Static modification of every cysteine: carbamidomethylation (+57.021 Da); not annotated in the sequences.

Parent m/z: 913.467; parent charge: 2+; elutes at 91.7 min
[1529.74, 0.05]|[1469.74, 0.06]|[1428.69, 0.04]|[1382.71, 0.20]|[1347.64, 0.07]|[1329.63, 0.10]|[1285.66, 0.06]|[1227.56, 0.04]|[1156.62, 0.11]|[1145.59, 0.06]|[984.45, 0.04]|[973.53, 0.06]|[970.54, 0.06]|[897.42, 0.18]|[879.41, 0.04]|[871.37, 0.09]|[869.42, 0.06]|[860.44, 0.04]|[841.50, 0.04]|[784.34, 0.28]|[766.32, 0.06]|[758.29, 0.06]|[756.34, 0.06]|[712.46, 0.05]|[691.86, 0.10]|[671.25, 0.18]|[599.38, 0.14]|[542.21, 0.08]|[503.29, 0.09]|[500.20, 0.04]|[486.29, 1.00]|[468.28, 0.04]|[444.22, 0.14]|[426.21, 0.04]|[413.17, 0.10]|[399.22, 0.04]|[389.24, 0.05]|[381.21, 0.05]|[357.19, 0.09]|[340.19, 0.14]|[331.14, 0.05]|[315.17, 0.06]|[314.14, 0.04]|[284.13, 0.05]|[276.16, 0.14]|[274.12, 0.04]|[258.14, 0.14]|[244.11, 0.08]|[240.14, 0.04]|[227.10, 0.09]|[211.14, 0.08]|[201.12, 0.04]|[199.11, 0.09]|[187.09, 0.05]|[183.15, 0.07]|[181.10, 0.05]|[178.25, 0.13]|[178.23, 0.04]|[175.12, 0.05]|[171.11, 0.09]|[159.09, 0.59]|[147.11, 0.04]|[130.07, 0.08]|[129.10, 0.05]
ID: LGWSPEGEEEIIPLEK, high
Mods: none; Elemental formula: C83H128N18O28; Calculated mass: 1824.9145 Da; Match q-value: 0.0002; Specificity: one end was not made by the enzyme
Marked peaks: y1-18 (129.10); y1 (147.11); immonium W (159.09); b2 (171.11); IP-28 internal (183.15); PE-28 internal (199.11); IP internal (211.14); PE internal (227.10); GW internal (244.11); y2-18 (258.14); WS internal (274.12); y2 (276.16); PEG internal (284.13); SPE internal (314.14); GWS internal (331.14); PLE internal (340.19); b3 (357.19); y3 (389.24); PEGE internal (413.17); b4-18 (426.21); b4 (444.22); y4-18 (468.28); y4 (486.29); PEGEE internal (542.21); y5 (599.38); y12^2+ (691.86); y6 (712.46); y7 (841.50); y8 (970.54); y10 (1156.62); b11 (1227.56); y11 (1285.66); y12 (1382.71); y13 (1469.74)

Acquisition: The sample was obtained from Moorella thermoacetica ATCC 39073. Recorded for this sample: strain: ATCC 39073. Cleaved with trypsin. The instrument in this experiment was Orbitrap Fusion Lumos; ions were fragmented by HCD.